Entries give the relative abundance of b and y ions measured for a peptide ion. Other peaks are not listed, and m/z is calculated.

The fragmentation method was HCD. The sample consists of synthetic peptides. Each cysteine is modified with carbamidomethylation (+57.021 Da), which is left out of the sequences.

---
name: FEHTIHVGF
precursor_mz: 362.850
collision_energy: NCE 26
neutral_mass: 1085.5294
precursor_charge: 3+
m_z: [461.233, 383.188, 166.086, 470.238, 223.108, 765.368, 673.367, 432.722, 628.309, 459.235, 414.177, 572.319, 405.716, 207.592, 322.176, 515.225, 277.118, 337.187]
y: [100.0, 96.0, 74.0, 48.0, 36.0, 31.0, 16.0, 13.0, 12.0, 11.0, 10.0, 9.0, 8.0, 6.0, 6.0, 6.0, 5.0, 4.0]
ion: ["b8²⁺", "b6²⁺", "y1", "y8²⁺", "y2", "b6", "y6", "b7²⁺", "b5", "y4", "b3", "y5", "y7²⁺", "b3²⁺", "y3", "b4", "b2", "y6²⁺"]

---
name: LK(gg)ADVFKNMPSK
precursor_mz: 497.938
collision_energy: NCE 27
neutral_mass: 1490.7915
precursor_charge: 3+
m_z: [568.792, 689.861, 475.760, 576.281, 331.198, 704.376, 147.113, 641.362, 542.293, 426.226, 788.430, 462.238, 356.229, 581.308, 851.444, 352.692, 234.145, 515.788, 673.350, 533.273, 1136.577, 427.266, 458.766, 1065.540, 629.834, 1161.609, 916.525, 950.513]
y: [100.0, 90.0, 56.0, 51.0, 39.0, 34.0, 30.0, 29.0, 27.0, 20.0, 19.0, 17.0, 16.0, 15.0, 14.0, 10.0, 9.0, 8.0, 8.0, 5.0, 5.0, 4.0, 4.0, 4.0, 3.0, 3.0, 2.0, 2.0]
ion: ["y10²⁺", "y11²⁺", "y8²⁺", "y5", "y3", "y6", "y1", "b5", "b4", "y7²⁺", "b6", "y4", "b2", "b9²⁺", "y7", "y6²⁺", "y2", "b8²⁺", "b11²⁺", "y9²⁺", "y10", "b3", "b7²⁺", "y9", "b10²⁺", "b9", "b7", "y8"]

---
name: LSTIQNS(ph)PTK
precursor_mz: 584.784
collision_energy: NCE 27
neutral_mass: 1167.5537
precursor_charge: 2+
m_z: [968.445, 867.397, 1055.477, 201.123, 147.113, 626.255, 754.313, 345.213, 484.726, 377.660, 434.202]
y: [100.0, 69.0, 64.0, 48.0, 44.0, 43.0, 36.0, 33.0, 21.0, 10.0, 9.0]
ion: ["y8", "y7", "y9", "b2", "y1", "y5", "y6", "y3", "y8²⁺", "y6²⁺", "y7²⁺"]

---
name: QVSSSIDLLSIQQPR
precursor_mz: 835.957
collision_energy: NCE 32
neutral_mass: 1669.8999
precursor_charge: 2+
m_z: [1069.600, 728.405, 1443.780, 841.489, 954.573, 228.134, 528.289, 272.172, 1182.684, 1269.716, 1356.748, 641.373, 400.230, 315.166, 175.119, 717.341, 402.198]
y: [100.0, 94.0, 93.0, 69.0, 51.0, 34.0, 33.0, 32.0, 29.0, 27.0, 27.0, 25.0, 13.0, 11.0, 9.0, 3.0, 2.0]
ion: ["y9", "y6", "y13", "y7", "y8", "b2", "y4", "y2", "y10", "y11", "y12", "y5", "y3", "b3", "y1", "b7", "b4"]

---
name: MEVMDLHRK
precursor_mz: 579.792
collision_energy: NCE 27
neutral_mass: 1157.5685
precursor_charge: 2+
m_z: [261.090, 449.750, 799.424, 898.493, 360.159, 668.384, 553.357, 514.271, 440.273, 1027.535, 303.214, 400.216, 506.739, 606.226, 147.113, 1012.470, 856.369]
y: [100.0, 91.3, 69.6, 56.5, 47.8, 43.5, 34.8, 30.4, 21.7, 17.4, 13.0, 13.0, 13.0, 13.0, 8.7, 8.7, 4.3]
ion: ["b2", "y7²⁺", "y6", "y7", "b3", "y5", "y4", "y8²⁺", "y3", "y8", "y2", "y6²⁺", "b8²⁺", "b5", "y1", "b8", "b7"]

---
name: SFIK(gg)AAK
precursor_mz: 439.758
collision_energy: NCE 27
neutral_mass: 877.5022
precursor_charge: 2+
m_z: [644.409, 531.325, 235.108, 289.187, 147.113, 322.708, 396.242, 218.150, 791.477, 348.192, 590.330, 661.367]
y: [100.0, 56.0, 41.0, 16.0, 15.0, 13.0, 10.0, 7.0, 4.0, 3.0, 2.0, 2.0]
ion: ["y5", "y4", "b2", "y3", "y1", "y5²⁺", "y6²⁺", "y2", "y6", "b3", "b4", "b5"]

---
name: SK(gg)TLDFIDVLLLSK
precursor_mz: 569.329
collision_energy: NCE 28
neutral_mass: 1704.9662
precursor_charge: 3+
m_z: [787.492, 806.404, 573.397, 672.465, 659.336, 460.313, 1034.515, 347.229, 234.145, 900.576, 330.177, 517.761, 919.488, 1133.584, 403.706, 450.792, 544.309, 567.295, 147.113, 431.225, 460.248, 623.838, 1246.668, 336.736, 394.250, 1047.645]
y: [100.0, 79.0, 31.0, 19.0, 18.0, 17.0, 16.0, 10.0, 9.0, 8.0, 6.0, 6.0, 6.0, 5.0, 4.0, 4.0, 3.0, 3.0, 2.0, 2.0, 2.0, 2.0, 2.0, 1.0, 1.0, 1.0]
ion: ["y7", "b6", "y5", "y6", "b5", "y4", "b8", "y3", "y2", "y8", "b2", "b8²⁺", "b7", "b9", "b6²⁺", "y8²⁺", "b4", "b9²⁺", "y1", "b3", "b7²⁺", "b10²⁺", "b10", "y6²⁺", "y7²⁺", "y9"]